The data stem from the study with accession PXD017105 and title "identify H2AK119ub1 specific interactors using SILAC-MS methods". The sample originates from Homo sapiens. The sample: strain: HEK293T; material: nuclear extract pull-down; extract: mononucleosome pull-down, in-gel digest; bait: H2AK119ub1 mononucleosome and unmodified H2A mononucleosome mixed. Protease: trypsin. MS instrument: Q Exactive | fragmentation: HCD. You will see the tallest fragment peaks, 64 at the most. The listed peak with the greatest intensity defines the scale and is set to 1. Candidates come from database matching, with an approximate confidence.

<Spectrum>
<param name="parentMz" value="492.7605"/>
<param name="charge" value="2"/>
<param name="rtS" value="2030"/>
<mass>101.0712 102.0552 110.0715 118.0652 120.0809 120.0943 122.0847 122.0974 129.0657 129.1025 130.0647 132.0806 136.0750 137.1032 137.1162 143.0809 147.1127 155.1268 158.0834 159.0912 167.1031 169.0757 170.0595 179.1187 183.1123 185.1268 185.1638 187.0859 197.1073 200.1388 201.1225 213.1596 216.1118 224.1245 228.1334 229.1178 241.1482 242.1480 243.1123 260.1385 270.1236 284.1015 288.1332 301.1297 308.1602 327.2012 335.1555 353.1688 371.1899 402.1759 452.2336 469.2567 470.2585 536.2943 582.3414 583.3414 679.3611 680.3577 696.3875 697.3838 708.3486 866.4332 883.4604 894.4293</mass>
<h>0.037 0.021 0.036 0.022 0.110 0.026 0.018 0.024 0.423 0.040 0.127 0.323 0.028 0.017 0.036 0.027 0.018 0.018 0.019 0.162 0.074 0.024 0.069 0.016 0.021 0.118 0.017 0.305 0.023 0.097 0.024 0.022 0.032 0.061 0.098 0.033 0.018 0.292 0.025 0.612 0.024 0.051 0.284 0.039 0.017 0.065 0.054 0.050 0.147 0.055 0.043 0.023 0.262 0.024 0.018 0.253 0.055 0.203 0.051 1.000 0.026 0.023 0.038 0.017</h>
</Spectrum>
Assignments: y1 (185.1268) | y2 (242.1480) | y3 (371.1899) | y4 (470.2585) | y5 (583.3414) | y6 (697.3838) | y7 (883.4604) | b2 (288.1332) | b3 (402.1759) | y6-NH3 (680.3577) | y7-NH3 (866.4332) | b2-H2O (270.1236) | a2 (260.1385) | int. LV-CO (185.1638) | int. NL-CO (200.1388) | int. VE-CO (201.1225) | int. LV (213.1596) | int. NL (228.1334) | int. VE (229.1178) | int. WN (301.1297) | int. NLV (327.2012) | imm(E) (102.0552) | imm(W) (159.0912)
Candidates, best first: {"TWNLVEGR[+10.0083]": 0.99}
Calculated monoisotopic mass: 983.5064 Da; Mass error: +0.0 ppm; Share of listed intensity explained: 61%; Protein: p21-activated protein kinase-interacting protein 1 (PAK1IP1, Q9NWT1); Position in protein: 149-156; Residues whose order the peaks leave open: none